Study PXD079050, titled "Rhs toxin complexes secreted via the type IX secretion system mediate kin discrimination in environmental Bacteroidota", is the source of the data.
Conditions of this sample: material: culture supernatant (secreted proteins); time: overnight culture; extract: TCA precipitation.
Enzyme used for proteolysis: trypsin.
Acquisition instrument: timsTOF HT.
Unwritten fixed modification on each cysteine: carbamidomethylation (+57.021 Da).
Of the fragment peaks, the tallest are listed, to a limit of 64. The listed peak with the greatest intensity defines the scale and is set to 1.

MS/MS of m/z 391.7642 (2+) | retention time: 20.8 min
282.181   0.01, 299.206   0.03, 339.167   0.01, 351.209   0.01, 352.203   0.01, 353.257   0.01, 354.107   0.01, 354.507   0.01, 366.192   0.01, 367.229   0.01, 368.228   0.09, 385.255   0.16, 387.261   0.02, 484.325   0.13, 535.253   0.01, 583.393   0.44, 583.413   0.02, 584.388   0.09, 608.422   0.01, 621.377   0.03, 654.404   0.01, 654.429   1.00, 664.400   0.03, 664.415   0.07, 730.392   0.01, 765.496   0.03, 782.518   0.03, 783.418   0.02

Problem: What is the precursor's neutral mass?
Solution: That works out to 781.514 Da: (m/z − 1.00728) × 2.

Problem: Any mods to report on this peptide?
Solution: No, none.

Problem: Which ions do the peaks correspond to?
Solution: 282.181: b3-NH3 | 299.206: b3 | 368.228: y3-NH3 | 385.255: y3 | 484.325: y4 | 583.393: y5 | 608.422: b6 | 654.429: y6

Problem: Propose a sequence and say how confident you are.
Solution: KAVVPLR (prob. 99%)